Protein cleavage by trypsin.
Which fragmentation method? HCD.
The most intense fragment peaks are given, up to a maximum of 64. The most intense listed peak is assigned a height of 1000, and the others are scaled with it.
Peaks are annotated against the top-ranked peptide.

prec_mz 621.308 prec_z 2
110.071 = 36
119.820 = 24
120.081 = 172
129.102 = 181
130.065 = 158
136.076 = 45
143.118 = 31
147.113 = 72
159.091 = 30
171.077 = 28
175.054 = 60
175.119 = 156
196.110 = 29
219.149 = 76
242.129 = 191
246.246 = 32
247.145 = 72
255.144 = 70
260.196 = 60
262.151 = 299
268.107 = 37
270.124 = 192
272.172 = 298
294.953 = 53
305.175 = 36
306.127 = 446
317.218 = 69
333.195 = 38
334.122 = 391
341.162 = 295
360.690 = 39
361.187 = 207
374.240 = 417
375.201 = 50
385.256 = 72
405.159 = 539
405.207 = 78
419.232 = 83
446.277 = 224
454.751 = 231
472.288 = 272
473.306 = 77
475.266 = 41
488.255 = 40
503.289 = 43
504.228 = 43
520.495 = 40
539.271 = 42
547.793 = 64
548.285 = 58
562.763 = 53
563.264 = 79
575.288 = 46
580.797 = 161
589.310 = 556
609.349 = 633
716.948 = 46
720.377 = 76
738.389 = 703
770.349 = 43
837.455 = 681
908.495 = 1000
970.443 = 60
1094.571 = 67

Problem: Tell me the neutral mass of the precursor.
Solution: Take the m/z, subtract 1.00728, multiply what remains by 2, and you get 1240.601 Da.

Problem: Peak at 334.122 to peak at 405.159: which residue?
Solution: Delta = 71.037; match: alanine (A) (residue mass 71.037).

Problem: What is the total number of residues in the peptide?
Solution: The peptide is 10 residues long.

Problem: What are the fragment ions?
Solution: Imm-H = 110.07, Imm-W = 159.09, y1+ = 175.12, y2-NH3+ = 255.14, b2-CH4SO+ = 270.12, y2+ = 272.17, y5++ = 305.18, a2+ = 306.13, b2+ = 334.12, b3-CH4SO+ = 341.16, y6-H2O++ = 360.69, y6-NH3++ = 361.19, y3+ = 385.26, b3+ = 405.16, y7++ = 419.23, y8++ = 454.75, y4+ = 472.29, b4+ = 504.23, y9++ = 547.79, p-CH4SO++ = 589.31, y5+ = 609.35, y6-H2O+ = 720.38, y6+ = 738.39, y7+ = 837.46, y8+ = 908.50, b8+ = 970.44, y9+ = 1094.57

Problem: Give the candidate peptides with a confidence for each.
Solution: M[Oxidation]WAVEHSLPR
Conf.: firm

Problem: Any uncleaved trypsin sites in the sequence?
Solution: None.